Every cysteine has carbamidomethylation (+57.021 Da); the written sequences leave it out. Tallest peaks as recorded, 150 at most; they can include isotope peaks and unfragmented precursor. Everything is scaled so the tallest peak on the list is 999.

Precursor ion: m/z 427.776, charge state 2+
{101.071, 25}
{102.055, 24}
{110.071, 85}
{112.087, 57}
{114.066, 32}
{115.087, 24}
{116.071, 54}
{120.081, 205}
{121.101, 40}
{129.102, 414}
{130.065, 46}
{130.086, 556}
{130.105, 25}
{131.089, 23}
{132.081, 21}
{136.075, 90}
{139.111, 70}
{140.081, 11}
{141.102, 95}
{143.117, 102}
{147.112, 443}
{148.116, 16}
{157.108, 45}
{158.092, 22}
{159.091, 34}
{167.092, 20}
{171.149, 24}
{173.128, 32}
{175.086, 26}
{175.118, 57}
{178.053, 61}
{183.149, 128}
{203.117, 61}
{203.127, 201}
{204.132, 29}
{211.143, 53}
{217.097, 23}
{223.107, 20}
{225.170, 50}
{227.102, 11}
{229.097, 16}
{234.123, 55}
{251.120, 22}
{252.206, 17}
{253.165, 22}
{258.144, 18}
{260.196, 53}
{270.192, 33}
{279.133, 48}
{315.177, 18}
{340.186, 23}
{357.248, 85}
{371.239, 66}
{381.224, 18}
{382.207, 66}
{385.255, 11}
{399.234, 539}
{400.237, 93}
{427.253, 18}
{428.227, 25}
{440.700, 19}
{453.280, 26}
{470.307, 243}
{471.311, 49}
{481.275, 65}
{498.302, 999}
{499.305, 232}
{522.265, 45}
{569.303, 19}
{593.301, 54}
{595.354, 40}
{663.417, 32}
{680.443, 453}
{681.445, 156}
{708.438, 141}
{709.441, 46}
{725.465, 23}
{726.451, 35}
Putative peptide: RLEVPLK, almost certain, 98%
PTMs: none; Formula: C39H71N11O10; Theoretical neutral mass: 853.5385 Da; Bonds covered: 5 of 6; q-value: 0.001; Residues whose order the peaks leave open: R1-L2
Ion assignments:
imm E 102.055
imm R-17 112.087
y1-18 129.102
y1-17 130.086
y1-18 13C 130.105
y1-17 13C 131.089
y1 147.112
y1 13C 148.116
internal PL-28 183.149
internal PL 211.143
b2-17 253.165
y2 260.196
b2 270.192
y3 357.248
a3 371.239
b3-18 381.224
b3-17 382.207
b3 399.234
b3 13C 400.237
a4 470.307
a4 13C 471.311
b4-17 481.275
b4 498.302
b4 13C 499.305
b5 595.354
a6 680.443
a6 13C 681.445
b6 708.438
b6 13C 709.441

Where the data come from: Taxonomy: Rattus norvegicus. Experimental condition: method: nanoLC-MS/MS, data-dependent acquisition, label-free. enzyme=trypsin.